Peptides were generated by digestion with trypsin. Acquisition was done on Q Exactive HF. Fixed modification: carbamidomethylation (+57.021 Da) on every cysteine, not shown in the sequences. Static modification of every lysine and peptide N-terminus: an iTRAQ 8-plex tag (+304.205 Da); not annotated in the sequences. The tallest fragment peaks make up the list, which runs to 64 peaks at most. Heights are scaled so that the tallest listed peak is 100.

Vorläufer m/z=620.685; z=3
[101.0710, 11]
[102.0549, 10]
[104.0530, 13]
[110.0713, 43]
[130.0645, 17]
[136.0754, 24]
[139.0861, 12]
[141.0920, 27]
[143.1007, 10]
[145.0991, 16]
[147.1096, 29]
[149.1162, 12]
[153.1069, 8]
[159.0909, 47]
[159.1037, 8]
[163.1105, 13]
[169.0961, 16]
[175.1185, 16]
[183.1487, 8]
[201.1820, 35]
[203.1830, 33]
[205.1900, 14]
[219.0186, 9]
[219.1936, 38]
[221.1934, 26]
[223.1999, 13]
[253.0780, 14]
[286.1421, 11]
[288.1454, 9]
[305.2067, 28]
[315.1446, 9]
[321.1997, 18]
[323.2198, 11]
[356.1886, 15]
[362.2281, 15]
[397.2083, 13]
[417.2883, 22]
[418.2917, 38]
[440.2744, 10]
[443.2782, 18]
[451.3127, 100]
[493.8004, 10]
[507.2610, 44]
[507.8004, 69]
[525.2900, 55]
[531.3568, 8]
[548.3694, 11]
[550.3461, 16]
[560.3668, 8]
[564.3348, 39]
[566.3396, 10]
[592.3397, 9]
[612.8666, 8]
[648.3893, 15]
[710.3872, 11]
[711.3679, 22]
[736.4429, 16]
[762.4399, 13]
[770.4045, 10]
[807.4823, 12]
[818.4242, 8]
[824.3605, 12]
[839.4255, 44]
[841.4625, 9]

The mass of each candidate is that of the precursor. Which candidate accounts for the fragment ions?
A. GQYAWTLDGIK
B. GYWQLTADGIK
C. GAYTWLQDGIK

Pick B, GYWQLTADGIK.

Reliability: 0.99
Explained peaks:
- imm. Q, 101.07
- imm. Y, 136.08
- imm. W, 159.09
- intact tag, 305.21
- b1, 362.23
- y1, 451.31
- b2, 525.29
- b3, 711.37
- y4, 736.44
- y5, 807.48
- b4, 839.43